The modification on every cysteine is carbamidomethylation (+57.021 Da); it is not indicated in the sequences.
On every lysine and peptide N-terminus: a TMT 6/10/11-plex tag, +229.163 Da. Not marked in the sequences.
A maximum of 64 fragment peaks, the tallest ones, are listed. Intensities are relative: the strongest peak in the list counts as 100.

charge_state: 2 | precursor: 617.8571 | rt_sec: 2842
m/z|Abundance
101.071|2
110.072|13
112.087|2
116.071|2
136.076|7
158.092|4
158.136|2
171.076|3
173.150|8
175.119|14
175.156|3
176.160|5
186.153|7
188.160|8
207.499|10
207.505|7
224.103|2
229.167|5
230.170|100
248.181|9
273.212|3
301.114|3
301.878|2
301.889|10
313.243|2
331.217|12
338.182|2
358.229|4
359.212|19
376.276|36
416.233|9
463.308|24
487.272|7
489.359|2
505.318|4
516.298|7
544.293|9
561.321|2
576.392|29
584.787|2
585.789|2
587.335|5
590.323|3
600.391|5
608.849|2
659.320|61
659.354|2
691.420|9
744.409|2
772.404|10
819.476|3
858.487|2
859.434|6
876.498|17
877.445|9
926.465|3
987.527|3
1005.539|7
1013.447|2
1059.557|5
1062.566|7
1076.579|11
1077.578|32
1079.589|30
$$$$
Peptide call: EGQDISK - 99%
Mods: only the fixed ones | Bond coverage: 6 of 6 | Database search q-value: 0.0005 | From protein: Titin (Ttn, A2ASS6) | Measured neutral mass: 1233.700 Da | Order not shown by the fragments: none
Ions assigned: 376.276: y1; 463.308: y2; 576.392: y3; 691.420: y4; 819.476: y5; 876.498: y6; 359.212: b1; 416.233: b2; 544.293: b3; 659.320: b4; 772.404: b5; 859.434: b6; 858.487: y6-H2O; 331.217: a1; 516.298: a3; 744.409: a5; 608.849: parent-H2O++; 301.114: internal-GQD; 101.071: Q immonium; 230.170: whole tag

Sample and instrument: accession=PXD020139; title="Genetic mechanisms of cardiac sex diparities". The origin of the sample is Mus musculus. Experimental condition: material: heart; mixed conditions: sexes and strains or genotypes in one TMT set; fraction: 3. The proteins had been digested by trypsin. The instrument in this experiment was Q Exactive HF; ions were fragmented by HCD.